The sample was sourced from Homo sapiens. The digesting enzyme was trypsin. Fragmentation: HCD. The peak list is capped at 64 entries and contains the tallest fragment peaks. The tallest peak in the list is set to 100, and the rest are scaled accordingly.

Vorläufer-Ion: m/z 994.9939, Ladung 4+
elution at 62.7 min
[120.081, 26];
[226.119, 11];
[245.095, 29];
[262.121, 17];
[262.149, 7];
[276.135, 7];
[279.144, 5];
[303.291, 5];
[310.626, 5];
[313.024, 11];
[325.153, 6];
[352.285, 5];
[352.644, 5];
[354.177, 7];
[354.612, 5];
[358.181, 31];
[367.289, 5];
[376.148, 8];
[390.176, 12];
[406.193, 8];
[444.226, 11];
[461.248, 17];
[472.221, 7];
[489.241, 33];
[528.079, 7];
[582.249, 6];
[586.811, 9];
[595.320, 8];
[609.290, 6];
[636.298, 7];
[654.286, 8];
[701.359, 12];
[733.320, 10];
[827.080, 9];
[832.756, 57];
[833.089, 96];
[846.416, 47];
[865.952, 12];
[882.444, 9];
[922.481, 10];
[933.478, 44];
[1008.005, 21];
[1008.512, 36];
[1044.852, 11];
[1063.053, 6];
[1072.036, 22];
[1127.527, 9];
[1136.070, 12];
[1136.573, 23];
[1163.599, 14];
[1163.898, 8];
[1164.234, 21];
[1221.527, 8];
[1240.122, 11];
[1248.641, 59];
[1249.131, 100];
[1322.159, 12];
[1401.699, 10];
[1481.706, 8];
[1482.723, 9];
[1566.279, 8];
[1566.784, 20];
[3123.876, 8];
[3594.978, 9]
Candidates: {"GGFQVPM(ox)IPDYLFPQQQGDLGLGTPDQKPFQGLESR": "very likely"}
Calculated mass: 3975.9465 Da | Precursor mass error: -0.0 ppm | Explained intensity: 71% | Bond coverage: 14 of 35 | Source protein: Early growth response protein 1 (EGR1, P18146) | Protein positions: 245-280 | Protein's organism: Homo sapiens | Order not fixed by the main ion series: G1-F3, P6-M7, P9-L12, P14-Q15, G18-T24, P25-D26, Q27-K28, P29-E34, S35-R36
Annotation:
262.149	y2
933.478	y8
595.320	y10++
1401.699	y12
701.359	y12++
1008.005	y19++
1072.036	y20++
1136.070	y21++
1248.641	y23++
832.756	y23+++
1322.159	y24++
1566.279	y28++
1163.599	y31+++
262.121	b3
390.176	b4
489.241	b5
733.320	b7
846.416	b8
1481.706	b13
586.811	y10-NH3++
1063.053	y20-H2O++
1240.122	y23-NH3++
472.221	b5-NH3
461.248	a5
226.119	int(PQ)
245.095	int(PM(ox))
276.135	int(FQ)
354.177	int(PQQ)
358.181	int(PM(ox)I)
376.148	int(PDY)
636.298	int(PDYLF)
654.286	int(PQQQGD)
120.081	imm(F)
833.089	y23+++ isotope
1008.512	y19++ isotope
1136.573	y21++ isotope
1566.784	y28++ isotope